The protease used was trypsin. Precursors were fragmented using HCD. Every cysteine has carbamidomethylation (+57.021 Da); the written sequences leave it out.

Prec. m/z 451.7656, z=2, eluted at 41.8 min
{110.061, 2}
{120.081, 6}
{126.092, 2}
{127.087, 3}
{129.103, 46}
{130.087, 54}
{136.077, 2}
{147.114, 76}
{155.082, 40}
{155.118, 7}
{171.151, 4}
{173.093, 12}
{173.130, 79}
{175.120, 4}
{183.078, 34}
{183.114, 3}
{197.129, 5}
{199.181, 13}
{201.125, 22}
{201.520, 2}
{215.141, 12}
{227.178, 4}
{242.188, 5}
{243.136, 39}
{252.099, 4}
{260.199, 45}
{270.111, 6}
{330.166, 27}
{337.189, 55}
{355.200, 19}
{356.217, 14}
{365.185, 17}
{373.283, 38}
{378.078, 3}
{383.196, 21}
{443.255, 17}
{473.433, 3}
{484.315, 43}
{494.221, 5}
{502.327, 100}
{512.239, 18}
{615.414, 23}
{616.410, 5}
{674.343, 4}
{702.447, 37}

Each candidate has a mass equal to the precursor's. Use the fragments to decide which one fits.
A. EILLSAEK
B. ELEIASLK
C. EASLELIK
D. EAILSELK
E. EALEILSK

It is C, EASLELIK. Matching b and y ions: 3 for A, 3 for B, 6 for C, 3 for D and 2 for E.

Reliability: secure, 99%
Annotated peaks:
- 129.103: y1-H2O
- 130.087: y1-NH3
- 147.114: y1
- 173.093: a2
- 173.130: int(SL-CO)
- 183.078: b2-H2O
- 183.114: int(SL-H2O)
- 199.181: int(LI-CO)
- 201.125: int(SL)
- 215.141: int(LE-CO)
- 227.178: int(LI)
- 242.188: y2-H2O
- 243.136: int(LE)
- 260.199: y2
- 270.111: b3-H2O
- 330.166: int(SLE)
- 356.217: int(LEL)
- 373.283: y3
- 383.196: b4-H2O
- 443.255: parent-NH3^2
- 484.315: y4-H2O
- 502.327: y4
- 512.239: b5-H2O
- 615.414: y5
- 702.447: y6